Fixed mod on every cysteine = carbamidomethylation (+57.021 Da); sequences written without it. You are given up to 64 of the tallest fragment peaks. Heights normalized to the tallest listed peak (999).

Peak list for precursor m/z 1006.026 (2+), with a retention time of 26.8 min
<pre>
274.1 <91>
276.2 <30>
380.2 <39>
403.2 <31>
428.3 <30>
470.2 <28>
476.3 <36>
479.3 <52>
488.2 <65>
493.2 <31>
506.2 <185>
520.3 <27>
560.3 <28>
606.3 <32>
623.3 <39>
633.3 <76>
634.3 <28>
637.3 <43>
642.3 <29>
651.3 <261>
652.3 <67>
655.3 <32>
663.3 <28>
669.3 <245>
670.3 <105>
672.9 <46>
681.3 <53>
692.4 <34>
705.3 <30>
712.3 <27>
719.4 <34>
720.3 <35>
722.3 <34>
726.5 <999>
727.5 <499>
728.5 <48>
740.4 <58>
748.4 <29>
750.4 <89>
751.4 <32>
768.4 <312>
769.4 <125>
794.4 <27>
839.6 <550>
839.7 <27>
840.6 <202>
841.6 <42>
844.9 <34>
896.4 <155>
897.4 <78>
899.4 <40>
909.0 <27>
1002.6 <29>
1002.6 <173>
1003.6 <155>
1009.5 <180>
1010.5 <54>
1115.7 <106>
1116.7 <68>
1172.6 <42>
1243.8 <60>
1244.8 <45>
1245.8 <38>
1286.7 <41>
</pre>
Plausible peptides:
1. SADMTYVQLYIPLEVIR | 0.99
Molecular formula: C92H147N21O27S
Theoretical neutral mass: 2010.0496 Da
Bond coverage: 8 of 16
Protein: V-type proton ATPase subunit a, Golgi isoform (STV1, P37296)
Position in protein: 10-26
Organism: Saccharomyces cerevisiae
Peaks accounted for:
<pre>
274.1 <91> <b3>
276.2 <30> <unassigned>
380.2 <39> <unassigned>
403.2 <31> <unassigned>
428.3 <30> <unassigned>
470.2 <28> <unassigned>
476.3 <36> <unassigned>
479.3 <52> <unassigned>
488.2 <65> <b5-18>
493.2 <31> <unassigned>
506.2 <185> <b5>
520.3 <27> <unassigned>
560.3 <28> <unassigned>
606.3 <32> <unassigned>
623.3 <39> <unassigned>
633.3 <76> <unassigned>
634.3 <28> <unassigned>
637.3 <43> <unassigned>
642.3 <29> <unassigned>
651.3 <261> <b6-18>
652.3 <67> <unassigned>
655.3 <32> <unassigned>
663.3 <28> <unassigned>
669.3 <245> <b6>
670.3 <105> <b6 iso1>
672.9 <46> <unassigned>
681.3 <53> <unassigned>
692.4 <34> <unassigned>
705.3 <30> <unassigned>
712.3 <27> <unassigned>
719.4 <34> <unassigned>
720.3 <35> <unassigned>
722.3 <34> <unassigned>
726.5 <999> <y6>
727.5 <499> <y6 iso1>
728.5 <48> <unassigned>
740.4 <58> <a7>
748.4 <29> <unassigned>
750.4 <89> <b7-18>
751.4 <32> <unassigned>
768.4 <312> <b7>
769.4 <125> <b7 iso1>
794.4 <27> <unassigned>
839.6 <550> <y7>
839.7 <27> <unassigned>
840.6 <202> <unassigned>
841.6 <42> <unassigned>
844.9 <34> <unassigned>
896.4 <155> <b8>
897.4 <78> <b8 iso1>
899.4 <40> <unassigned>
909.0 <27> <unassigned>
1002.6 <29> <unassigned>
1002.6 <173> <y8>
1003.6 <155> <unassigned>
1009.5 <180> <b9>
1010.5 <54> <b9 iso1>
1115.7 <106> <y9>
1116.7 <68> <y9 iso1>
1172.6 <42> <b10>
1243.8 <60> <y10>
1244.8 <45> <y10 iso1>
1245.8 <38> <unassigned>
1286.7 <41> <unassigned>
</pre>

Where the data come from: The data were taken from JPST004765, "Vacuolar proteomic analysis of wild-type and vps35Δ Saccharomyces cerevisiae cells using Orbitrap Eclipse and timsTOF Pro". Species: Saccharomyces cerevisiae. The sample: strain: BY4741; material: isolated vacuoles; genotype: vps35 deletion; time: stationary phase. Digestion was done with trypsin. Fragment tolerance: 0.5 m/z.